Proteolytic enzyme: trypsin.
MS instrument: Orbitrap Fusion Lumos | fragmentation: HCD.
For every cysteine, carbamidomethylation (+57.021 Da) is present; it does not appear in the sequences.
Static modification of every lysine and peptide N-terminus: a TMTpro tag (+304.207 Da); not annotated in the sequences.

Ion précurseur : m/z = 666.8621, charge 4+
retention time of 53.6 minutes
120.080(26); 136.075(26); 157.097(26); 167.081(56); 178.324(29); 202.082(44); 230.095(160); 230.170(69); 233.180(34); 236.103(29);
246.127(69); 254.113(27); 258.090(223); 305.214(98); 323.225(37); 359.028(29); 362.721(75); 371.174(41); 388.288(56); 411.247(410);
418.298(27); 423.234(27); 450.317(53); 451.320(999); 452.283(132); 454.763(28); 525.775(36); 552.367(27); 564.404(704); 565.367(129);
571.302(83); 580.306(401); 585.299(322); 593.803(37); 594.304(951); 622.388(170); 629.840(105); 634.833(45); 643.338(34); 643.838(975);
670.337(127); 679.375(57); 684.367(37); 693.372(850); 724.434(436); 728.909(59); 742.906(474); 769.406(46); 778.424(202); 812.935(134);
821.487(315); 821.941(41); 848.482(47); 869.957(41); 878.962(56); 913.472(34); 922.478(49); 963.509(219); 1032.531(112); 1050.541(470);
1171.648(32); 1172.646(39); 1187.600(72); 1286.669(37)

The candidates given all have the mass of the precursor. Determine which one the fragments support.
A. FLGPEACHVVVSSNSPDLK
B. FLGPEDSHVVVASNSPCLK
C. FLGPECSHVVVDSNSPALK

The answer is FLGPEDSHVVVASNSPCLK, option B. Count of matched b and y ions: 7 for A, 23 for B and 7 for C.

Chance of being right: 0.99
Peak annotations: 451.320 y1 | 564.404 y2 | 724.434 y3 | 362.721 y3^2+ | 821.487 y4 | 411.247 y4^2+ | 454.763 y5^2+ | 525.775 y17^4+ | 452.283 b1 | 565.367 b2 | 622.388 b3 | 848.482 b5 | 963.509 b6 | 1050.541 b7 | 1187.600 b8 | 594.304 b8^2+ | 1286.669 b9 | 643.838 b9^2+ | 693.372 b10^2+ | 742.906 b11^2+ | 778.424 b12^2+ | 821.941 b13^2+ | 878.962 b14^2+ | 922.478 b15^2+ | 1032.531 b7-18 | 585.299 b8-18^2+ | 634.833 b9-18^2+ | 684.367 b10-18^2+ | 812.935 b13-18^2+ | 869.957 b14-18^2+ | 913.472 b15-18^2+ | 202.082 internal-SN | 230.095 internal-PC-28 | 258.090 internal-PC | 371.174 internal-PCL | 423.234 internal-SHVV | 120.080 imm(F) | 305.214 intact tag